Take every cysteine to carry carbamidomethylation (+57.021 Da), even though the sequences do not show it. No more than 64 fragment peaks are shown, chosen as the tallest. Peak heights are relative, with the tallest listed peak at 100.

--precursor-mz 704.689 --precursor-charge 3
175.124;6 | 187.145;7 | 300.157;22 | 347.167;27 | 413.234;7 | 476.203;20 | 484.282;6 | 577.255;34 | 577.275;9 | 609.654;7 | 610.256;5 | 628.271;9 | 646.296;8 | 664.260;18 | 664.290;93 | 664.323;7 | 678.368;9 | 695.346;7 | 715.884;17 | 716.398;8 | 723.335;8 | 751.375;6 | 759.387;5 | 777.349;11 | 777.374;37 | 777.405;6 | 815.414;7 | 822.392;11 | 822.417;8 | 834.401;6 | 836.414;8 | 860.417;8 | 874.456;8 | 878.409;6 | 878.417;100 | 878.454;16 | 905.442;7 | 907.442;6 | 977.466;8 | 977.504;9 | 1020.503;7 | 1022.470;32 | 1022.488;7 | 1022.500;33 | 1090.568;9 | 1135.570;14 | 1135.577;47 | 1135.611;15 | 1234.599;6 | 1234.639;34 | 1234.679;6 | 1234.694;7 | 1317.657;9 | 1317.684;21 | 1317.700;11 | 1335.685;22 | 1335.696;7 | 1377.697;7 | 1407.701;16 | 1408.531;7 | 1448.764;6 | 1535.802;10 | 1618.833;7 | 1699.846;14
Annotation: y1 (175.124); b3 (300.157); y3 (347.167); b4 (413.234); y4 (476.203); b5 (484.282); y5 (577.255); y6-H2O (646.296); y6 (664.290); b15-H2O(2+) (715.884); b15-H2O(2+) isotope (716.398); y7-H2O (759.387); y7 (777.374); b9 (822.417); y8-H2O (860.417); b18-H2O(2+) (874.456); y8 (878.417); y9 (977.504); b11 (1022.488); y10 (1090.568); b12 (1135.577); b13 (1234.639); b14-H2O (1317.684); b14 (1335.696); y13 (1377.697); b15 (1448.764); b16 (1535.802); b17-H2O (1618.833); y17 (1699.846)
Candidate: DALIAGGHSAELVTISTEGDR
Posterior probability: 99%
Elemental formula: C88H146N26O34
Monoisotopic mass: 2111.0495 Da
Matched intensity: 61%
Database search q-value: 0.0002
Measured neutral mass: 2111.045 Da

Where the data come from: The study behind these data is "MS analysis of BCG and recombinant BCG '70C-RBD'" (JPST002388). The sample: organism: Mycobacterium bovis BCG; medium: Sauton medium; extract: SDS-PAGE gel band, in-gel trypsin digest. The peptides result from digestion with trypsin. Instrument of acquisition: TripleTOF 5600.